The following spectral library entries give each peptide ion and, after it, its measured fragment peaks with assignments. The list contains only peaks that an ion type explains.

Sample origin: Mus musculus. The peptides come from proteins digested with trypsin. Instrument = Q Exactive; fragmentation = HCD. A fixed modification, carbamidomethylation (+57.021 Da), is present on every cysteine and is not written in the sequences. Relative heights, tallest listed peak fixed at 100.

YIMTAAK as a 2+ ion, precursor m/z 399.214
104.053   3 immonium M, 129.102   44 y1-H2O, 130.087   14 y1-NH3, 136.076   100 immonium Y, 147.113   25 y1
173.093   3 int(TA), 200.139   4 y2-H2O, 215.085   3 int(MT-H2O), 218.150   16 y2, 226.119   3 int(TAA-H2O)
233.095   5 int(MT), 244.129   4 int(TAA), 249.160   64 a2, 277.155   8 b2, 286.121   11 int(MTA-H2O)
289.187   14 y3, 304.132   10 int(MTA), 372.225   3 y4-H2O, 375.171   5 int(MTAA), 390.235   16 y4
503.263   5 y5-H2O, 521.276   45 y5, 634.359   13 y6
Reliability: 0.99

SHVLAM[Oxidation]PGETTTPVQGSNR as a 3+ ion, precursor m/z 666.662
110.072   3 immonium H, 155.081   8 int(PG), 169.134   16 int(PV-CO), 175.119   9 y1, 197.104   5 a2
197.128   7 int(PV), 225.098   40 b2, 272.137   5 y2-NH3, 281.141   4 y5++, 284.125   29 int(PGE)
324.167   29 b3, 328.165   15 b6++, 376.692   4 b7++, 379.201   27 y7++, 385.172   11 int(PGET)
405.201   13 b8++, 429.725   6 y8++, 431.230   5 int(VLAM[Oxidation]), 433.216   20 y4, 437.250   9 b4
469.724   5 b9++, 480.293   5 a5, 508.289   27 b5, 544.252   6 y5-NH3, 561.274   23 y5
591.325   7 b6-CH4SO, 612.288   5 b12-H2O++, 627.328   4 a6, 655.324   53 b6, 660.337   12 y6
672.333   4 y13++, 757.394   100 y7, 809.390   4 b8, 858.442   21 y8, 938.440   6 b9
1060.527   13 y10, 1246.594   4 y12
Reliability: 0.99

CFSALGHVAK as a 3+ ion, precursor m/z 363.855
110.072   34 immonium H, 120.081   100 immonium F, 129.102   37 y1-H2O, 130.086   21 y1-NH3, 131.082   48 int(SA-CO)
133.043   36 a1, 147.113   25 y1, 157.134   15 int(AL-CO), 159.077   19 int(SA), 167.093   4 int(GH-CO)
185.128   4 int(AL), 195.088   17 int(GH), 209.139   6 int(HV-CO), 218.150   17 y2, 227.642   11 y4++
237.134   8 int(HV), 256.153   9 y5++, 280.111   64 a2, 294.156   23 int(GHV), 308.106   5 b2
308.171   16 int(LGH), 312.695   24 y6++, 317.218   18 y3, 348.212   9 y7++, 377.127   8 b3-H2O
379.208   5 int(ALGH), 391.727   8 y8++, 395.139   5 b3, 407.237   10 int(LGHV), 448.164   8 b4-H2O
454.278   8 y4, 511.298   50 y5, 624.382   31 y6, 695.418   11 y7, 782.447   9 y8
Reliability: 0.99